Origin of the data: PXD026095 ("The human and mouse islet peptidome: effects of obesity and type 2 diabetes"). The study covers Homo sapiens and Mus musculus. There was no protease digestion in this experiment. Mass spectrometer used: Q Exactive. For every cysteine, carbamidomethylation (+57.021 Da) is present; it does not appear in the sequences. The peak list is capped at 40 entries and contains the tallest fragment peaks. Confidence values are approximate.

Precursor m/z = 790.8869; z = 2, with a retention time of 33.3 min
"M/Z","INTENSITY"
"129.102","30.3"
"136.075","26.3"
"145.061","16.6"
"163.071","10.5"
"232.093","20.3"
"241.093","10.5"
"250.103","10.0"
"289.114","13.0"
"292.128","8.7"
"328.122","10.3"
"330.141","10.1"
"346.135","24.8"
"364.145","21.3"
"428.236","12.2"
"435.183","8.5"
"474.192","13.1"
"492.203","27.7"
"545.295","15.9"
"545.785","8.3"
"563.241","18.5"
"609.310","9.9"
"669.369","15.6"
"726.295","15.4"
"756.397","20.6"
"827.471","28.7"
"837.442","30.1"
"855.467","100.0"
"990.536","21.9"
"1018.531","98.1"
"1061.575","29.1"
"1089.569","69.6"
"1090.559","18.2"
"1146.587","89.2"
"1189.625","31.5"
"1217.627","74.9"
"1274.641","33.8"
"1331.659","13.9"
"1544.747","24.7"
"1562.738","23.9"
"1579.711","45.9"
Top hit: RPVSSAASVYAGAGGSGS (0.99)
Mods: none; Formula: C65H105N21O25; Calculated mass: 1579.7590 Da; Bond coverage: 10 of 17; Protein match: Keratin, type I cytoskeletal 18 (KRT18, P05783); Residues: 27-44; Protein's organism: Homo sapiens; Precursor neutral mass: 1579.759 Da
Ions assigned: 163.071 y2+, 250.103 y3+, 364.145 y5+, 435.183 y6+, 492.203 y7+, 563.241 y8+, 726.295 y9+, 669.369 b7+, 756.397 b8+, 855.467 b9+, 428.236 b9++, 1018.531 b10+, 1089.569 b11+, 1146.587 b12+, 1217.627 b13+, 609.310 b13++, 1274.641 b14+, 1331.659 b15+, 145.061 y2-H2O+, 232.093 y3-H2O+, 289.114 y4-H2O+, 346.135 y5-H2O+, 474.192 y7-H2O+, 827.471 a9+, 990.536 a10+, 1061.575 a11+, 1189.625 a13+, 292.128 int. YAG, 136.075 immonium Y